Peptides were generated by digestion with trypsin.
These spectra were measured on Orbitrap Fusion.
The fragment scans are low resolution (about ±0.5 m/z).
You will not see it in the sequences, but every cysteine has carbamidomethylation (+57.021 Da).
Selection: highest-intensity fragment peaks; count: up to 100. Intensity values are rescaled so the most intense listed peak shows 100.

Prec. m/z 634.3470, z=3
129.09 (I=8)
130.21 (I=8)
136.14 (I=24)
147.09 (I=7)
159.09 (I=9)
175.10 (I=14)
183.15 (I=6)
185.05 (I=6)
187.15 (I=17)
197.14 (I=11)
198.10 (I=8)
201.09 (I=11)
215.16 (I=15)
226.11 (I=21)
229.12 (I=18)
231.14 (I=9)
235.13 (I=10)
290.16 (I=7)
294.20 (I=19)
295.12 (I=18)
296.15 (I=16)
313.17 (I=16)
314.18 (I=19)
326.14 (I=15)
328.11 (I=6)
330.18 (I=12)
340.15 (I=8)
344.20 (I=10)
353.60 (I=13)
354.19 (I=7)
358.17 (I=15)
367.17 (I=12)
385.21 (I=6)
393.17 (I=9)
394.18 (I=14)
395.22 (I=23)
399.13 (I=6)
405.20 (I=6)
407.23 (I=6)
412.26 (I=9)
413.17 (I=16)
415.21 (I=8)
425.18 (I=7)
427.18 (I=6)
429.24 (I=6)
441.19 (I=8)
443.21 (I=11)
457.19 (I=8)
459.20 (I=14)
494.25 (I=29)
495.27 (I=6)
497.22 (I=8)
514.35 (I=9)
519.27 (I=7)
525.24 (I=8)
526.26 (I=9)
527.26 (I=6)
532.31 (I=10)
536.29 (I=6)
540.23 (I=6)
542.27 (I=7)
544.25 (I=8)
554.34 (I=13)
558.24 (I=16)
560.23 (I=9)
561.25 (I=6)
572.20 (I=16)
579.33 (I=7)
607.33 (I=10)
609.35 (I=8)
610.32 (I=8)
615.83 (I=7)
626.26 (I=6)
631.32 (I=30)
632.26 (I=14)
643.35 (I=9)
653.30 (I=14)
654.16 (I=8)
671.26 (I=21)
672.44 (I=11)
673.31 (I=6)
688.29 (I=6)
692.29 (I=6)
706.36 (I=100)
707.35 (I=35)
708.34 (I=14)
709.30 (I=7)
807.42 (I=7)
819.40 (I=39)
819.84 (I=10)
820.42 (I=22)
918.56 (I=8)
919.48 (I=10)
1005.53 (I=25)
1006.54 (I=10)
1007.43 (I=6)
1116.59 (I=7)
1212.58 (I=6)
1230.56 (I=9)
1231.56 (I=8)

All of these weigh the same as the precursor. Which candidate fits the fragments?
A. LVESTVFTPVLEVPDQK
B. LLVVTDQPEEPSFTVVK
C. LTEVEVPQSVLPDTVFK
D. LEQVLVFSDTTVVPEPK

C

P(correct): 0.99
Peaks accounted for:
- y1-H2O, 129.09
- y1, 147.09
- a2, 187.15
- b2-H2O or y3^2, 197.14
- b2, 215.16
- y2, 294.20
- b3-H2O, 326.14
- b3, 344.20
- y3, 393.17
- a4, 415.21
- b4-H2O, 425.18
- b4, 443.21
- y4, 494.25
- y4 isotope, 495.27
- a5, 544.25
- b5-H2O, 554.34
- b5, 572.20
- y5, 609.35
- y11^2, 615.83
- a6, 643.35
- b6-H2O, 653.30
- b6, 671.26
- b6 isotope, 672.44
- y6-H2O, 688.29
- y6, 706.36
- y6 isotope, 707.35
- y7, 819.40
- y8, 918.56
- y9, 1005.53
- y9 isotope, 1006.54
- y10-NH3, 1116.59
- y11-H2O, 1212.58
- y11, 1230.56
- y11 isotope, 1231.56